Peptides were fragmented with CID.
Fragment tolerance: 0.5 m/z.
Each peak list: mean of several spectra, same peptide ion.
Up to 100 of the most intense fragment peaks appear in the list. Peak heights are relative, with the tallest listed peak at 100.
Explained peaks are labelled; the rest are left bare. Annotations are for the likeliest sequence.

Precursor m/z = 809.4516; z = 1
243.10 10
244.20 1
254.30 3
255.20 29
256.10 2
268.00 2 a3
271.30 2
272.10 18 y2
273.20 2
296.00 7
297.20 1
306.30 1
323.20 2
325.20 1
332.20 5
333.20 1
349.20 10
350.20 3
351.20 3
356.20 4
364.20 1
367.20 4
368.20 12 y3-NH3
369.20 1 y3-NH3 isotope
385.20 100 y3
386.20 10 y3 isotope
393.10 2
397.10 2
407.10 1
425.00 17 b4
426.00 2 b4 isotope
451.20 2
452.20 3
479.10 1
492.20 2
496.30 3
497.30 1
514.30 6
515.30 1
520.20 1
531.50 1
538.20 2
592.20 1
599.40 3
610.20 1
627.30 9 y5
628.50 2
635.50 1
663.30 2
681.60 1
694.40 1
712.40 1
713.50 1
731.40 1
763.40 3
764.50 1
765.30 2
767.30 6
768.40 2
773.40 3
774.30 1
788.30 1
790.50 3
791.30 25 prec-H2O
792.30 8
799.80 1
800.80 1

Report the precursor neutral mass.
808.444 Da [(m/z − 1.00728) × 1].

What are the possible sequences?
Q[Gln->pyro-Glu]ALELPR
How sure: firm, 99%

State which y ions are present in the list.
y2, y3 and y5.

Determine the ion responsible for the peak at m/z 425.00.
The peak at m/z 425.00 is the ion b4, which here means the first 4 residues (QALE), charge 1+.